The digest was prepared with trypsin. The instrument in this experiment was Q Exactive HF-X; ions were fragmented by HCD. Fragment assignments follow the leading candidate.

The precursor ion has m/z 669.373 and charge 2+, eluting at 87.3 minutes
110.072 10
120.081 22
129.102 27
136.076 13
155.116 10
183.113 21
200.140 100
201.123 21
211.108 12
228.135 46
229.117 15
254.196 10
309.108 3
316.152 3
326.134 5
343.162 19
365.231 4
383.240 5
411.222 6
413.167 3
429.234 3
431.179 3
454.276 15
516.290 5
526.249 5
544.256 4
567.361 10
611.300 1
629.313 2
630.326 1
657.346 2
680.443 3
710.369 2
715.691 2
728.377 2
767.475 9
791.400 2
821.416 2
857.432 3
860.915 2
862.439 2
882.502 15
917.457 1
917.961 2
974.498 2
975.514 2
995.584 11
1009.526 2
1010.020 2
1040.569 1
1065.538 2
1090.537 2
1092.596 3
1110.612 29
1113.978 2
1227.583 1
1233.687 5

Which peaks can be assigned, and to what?
254.196 -> y2, 383.240 -> y3, 454.276 -> y4, 567.361 -> y5, 680.443 -> y6, 767.475 -> y7, 882.502 -> y8, 995.584 -> y9, 1110.612 -> y10, 228.135 -> b2, 343.162 -> b3, 365.231 -> y3-H2O, 1092.596 -> y10-H2O, 211.108 -> b2-NH3, 326.134 -> b3-NH3, 200.140 -> a2, 183.113 -> SI-H2O internal, 201.123 -> SI internal, 229.117 -> LD internal, 316.152 -> LDS internal, 429.234 -> LDSI internal, 431.179 -> DLDS internal

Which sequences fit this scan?
NLDLDSIIAEVK[+8.0142] 0.99

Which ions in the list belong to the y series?
y2, y3, y4, y5, y6, y7, y8, y9 and y10.

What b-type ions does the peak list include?
b2 and b3.